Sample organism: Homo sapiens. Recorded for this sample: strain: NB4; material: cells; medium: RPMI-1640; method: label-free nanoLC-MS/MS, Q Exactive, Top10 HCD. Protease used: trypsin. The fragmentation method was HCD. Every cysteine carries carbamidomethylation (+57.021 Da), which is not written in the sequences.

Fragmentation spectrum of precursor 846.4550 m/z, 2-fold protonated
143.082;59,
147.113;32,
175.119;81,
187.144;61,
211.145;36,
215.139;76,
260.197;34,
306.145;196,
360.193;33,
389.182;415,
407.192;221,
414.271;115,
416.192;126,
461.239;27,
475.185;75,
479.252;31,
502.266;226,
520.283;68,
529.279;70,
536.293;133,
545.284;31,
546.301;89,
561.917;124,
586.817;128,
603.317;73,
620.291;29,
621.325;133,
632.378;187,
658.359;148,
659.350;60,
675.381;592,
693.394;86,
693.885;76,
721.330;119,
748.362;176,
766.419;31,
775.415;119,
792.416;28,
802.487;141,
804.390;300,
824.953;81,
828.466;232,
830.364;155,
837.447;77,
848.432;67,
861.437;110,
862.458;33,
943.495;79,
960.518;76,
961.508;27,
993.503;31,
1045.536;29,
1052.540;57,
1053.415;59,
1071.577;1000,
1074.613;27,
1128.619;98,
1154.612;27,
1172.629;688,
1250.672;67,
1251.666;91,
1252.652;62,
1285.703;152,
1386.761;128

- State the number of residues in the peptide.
  Residues: 14.

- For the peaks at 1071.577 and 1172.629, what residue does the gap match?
  A difference of 101.052 is observed; it matches threonine (T), residue mass 101.048.

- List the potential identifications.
  1. (carb)-VYTITPLLSDNREK (very strong)

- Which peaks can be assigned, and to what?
  147.113  y1
546.301  y4
748.362  y6
861.437  y7
1071.577  y9
536.293  y9^2
1172.629  y10
586.817  y10^2
1285.703  y11
1386.761  y12
693.885  y12^2
775.415  y13^2
143.082  b1
306.145  b2
407.192  b3
621.325  b5
479.252  y8-NH3^2
1154.612  y10-H2O
389.182  b3-H2O
502.266  b4-H2O
603.317  b5-H2O
837.447  parent-H2O^2
187.144  TI-CO internal
211.145  PL internal
215.139  TI internal